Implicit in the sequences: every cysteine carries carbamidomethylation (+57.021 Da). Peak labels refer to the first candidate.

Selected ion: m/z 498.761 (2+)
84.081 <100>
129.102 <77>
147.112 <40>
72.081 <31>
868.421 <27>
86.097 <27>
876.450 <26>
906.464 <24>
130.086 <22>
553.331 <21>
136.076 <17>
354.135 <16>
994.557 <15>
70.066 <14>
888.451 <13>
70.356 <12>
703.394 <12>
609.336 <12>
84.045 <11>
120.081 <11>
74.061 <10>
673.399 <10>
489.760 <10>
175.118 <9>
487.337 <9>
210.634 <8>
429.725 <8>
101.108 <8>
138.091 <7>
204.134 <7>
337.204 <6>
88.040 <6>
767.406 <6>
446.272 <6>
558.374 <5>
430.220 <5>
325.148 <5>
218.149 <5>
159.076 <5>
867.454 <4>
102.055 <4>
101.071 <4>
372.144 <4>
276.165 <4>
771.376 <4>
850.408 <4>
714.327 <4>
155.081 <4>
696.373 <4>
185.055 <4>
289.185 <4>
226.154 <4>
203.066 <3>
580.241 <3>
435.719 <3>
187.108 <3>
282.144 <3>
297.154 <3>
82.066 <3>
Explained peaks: y1 +K (147.112), y2 +A (218.149), y3 +A (289.185), y7 (771.376), y8 +P (868.421), b2 +KP (226.154), b5²⁺ +GYF (297.154), b8 +DAA (850.408), y1-H2O (129.102), y1-NH3 (130.086), a1 (101.108), parent-H2O²⁺ (489.760), PGYFD internal (580.241), Imm-P (70.066), Imm-K-NH3 (84.081), Imm-D (88.040), Imm-F (120.081), Imm-Y (136.076)
Top hit: KPGYFDAAK
Assignment confidence: high
Theoretical neutral mass: 995.5076 Da; Intensity explained: 49%; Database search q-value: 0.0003; Protein: beta-glucosidase (Fjoh_1564, A5FJM2); Location: 62-70; Measured neutral mass: 995.507 Da; Stretches of unproven order: G3-F5

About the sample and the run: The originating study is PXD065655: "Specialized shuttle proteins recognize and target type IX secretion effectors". Derived from Flavobacterium johnsoniae. The study asks which PorP/SprF-like shuttle proteins recognize Type B C-terminal domains (CTDs) of type IX secretion substrates in Flavobacterium johnsoniae. Strains producing sfGFP fused to various CTDs, or periplasmic sfGFP as a control, were cross-linked and anti-GFP pull-downs were analysed by label-free quantitative proteomics, with three biological replicates each injected three times. Experimental condition: strain: CJ1827 (streptomycin-resistant derivative of ATCC 17061); material: cell lysate; medium: Casitone Yeast Extract (CYE); extract: anti-GFP co-immunoprecipitation after DSSO cross-linking. Digested with trypsin. These spectra were measured on Q Exactive Plus. The software merged each recognised isotope cluster into one peak at charge 1.